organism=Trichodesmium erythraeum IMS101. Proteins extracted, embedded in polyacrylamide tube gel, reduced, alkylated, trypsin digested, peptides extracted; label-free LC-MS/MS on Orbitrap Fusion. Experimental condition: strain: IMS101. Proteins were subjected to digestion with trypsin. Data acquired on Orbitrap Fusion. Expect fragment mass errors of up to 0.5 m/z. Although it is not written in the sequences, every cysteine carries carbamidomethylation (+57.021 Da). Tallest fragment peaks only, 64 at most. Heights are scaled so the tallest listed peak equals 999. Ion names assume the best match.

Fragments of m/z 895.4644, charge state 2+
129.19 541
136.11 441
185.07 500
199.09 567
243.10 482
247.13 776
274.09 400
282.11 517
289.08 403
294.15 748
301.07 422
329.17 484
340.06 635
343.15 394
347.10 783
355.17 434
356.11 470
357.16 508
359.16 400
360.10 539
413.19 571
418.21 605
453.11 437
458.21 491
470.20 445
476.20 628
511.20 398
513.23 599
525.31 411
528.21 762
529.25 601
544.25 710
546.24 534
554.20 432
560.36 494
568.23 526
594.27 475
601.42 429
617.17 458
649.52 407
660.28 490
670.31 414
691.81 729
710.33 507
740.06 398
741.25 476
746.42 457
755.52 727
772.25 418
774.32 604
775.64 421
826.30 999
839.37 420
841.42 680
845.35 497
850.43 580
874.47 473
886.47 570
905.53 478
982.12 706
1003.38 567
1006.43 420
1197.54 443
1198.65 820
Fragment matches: 294.15 y2 +FK; 839.37 y7; 1197.54 b10; 357.16 b3-H2O; 470.20 b4-H2O; 347.10 a3; 886.47 parent-H2O 2+; 136.11 immonium Y
Best candidate: KMDIYANDVFISVFK
Reliability: 90%
PTMs: none
Calculated monoisotopic mass: 1788.9120 Da
Precursor error: +1.2 ppm
Matched intensity: 13%
Cleavages seen: 3 of 14
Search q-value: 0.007
Organism: Trichodesmium erythraeum
Neutral mass: 1788.914 Da